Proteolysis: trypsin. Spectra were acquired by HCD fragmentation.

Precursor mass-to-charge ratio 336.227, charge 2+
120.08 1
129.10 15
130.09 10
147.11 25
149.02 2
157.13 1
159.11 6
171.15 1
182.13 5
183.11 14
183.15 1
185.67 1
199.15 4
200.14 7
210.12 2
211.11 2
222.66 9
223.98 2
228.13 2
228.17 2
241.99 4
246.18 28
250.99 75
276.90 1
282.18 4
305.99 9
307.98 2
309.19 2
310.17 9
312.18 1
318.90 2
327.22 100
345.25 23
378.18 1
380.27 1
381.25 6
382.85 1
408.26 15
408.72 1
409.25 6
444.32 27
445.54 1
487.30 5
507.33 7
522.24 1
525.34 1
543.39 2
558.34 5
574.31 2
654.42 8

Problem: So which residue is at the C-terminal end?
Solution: Lysine (K).

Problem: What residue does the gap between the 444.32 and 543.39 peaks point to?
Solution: gap=99.07; residue=valine (V); residue mass=99.07

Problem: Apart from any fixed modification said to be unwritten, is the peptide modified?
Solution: No, there is none to report.

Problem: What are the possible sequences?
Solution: QVVVVK [99%]

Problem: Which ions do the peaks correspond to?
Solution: 327.22 parent-18^2; 246.18 y2; 444.32 y4; 147.11 y1; 345.25 y3; 129.10 y1-18; 408.26 b4-18; 130.09 y1-17; 222.66 y4^2; 310.17 b3-17; 507.33 b5-18; 200.14 a2; 409.25 b4-17; 199.15 internal VV; 210.12 b2-18; 309.19 b3-18; 228.13 b2; 211.11 b2-17; 228.17 y2-18; 543.39 y5; 525.34 b5; 171.15 internal VV-28

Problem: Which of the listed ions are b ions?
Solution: b2 and b5.